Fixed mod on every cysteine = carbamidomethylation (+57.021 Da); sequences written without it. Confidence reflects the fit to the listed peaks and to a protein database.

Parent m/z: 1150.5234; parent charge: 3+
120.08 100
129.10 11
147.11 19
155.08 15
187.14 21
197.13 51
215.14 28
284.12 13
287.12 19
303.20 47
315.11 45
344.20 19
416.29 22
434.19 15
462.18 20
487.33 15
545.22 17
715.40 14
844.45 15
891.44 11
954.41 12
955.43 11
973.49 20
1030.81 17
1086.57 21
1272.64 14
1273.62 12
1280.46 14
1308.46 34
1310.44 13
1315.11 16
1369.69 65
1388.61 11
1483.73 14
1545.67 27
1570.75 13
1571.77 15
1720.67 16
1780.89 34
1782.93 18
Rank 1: ITFPGCFTNSCCSHPLSNPGELEENNAIGVK (prob. 90%)
Theoretical neutral mass: 3448.5486 Da
Matched intensity: 67%
Bonds covered: 14 of 30
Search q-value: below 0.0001
Source protein: Isopentenyl-diphosphate Delta-isomerase 1 (Idi1, P58044)
Residues: 75-105
Organism: Mus musculus
Measured neutral mass: 3448.548 Da
Peak identities:
- imm. F, 120.08
- y1-H2O, 129.10
- y1, 147.11
- internal PG, 155.08
- a2, 187.14
- b2-H2O, 197.13
- b2, 215.14
- internal PGE, 284.12
- y3, 303.20
- internal PGC, 315.11
- b3-H2O, 344.20
- y4, 416.29
- y5, 487.33
- y7, 715.40
- y8, 844.45
- y9, 973.49
- y10, 1086.57
- y12, 1272.64
- y13, 1369.69
- y14, 1483.73
- y15, 1570.75
- y17, 1780.89

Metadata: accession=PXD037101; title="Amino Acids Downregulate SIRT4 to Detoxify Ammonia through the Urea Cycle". Sampled organism(s): Mus musculus. Recorded for this sample: material: liver; extract: carbamyl-lysine peptide immunoenrichment. Proteolysis was carried out with trypsin. Spectra were acquired by HCD fragmentation; the instrument was Orbitrap Fusion Lumos.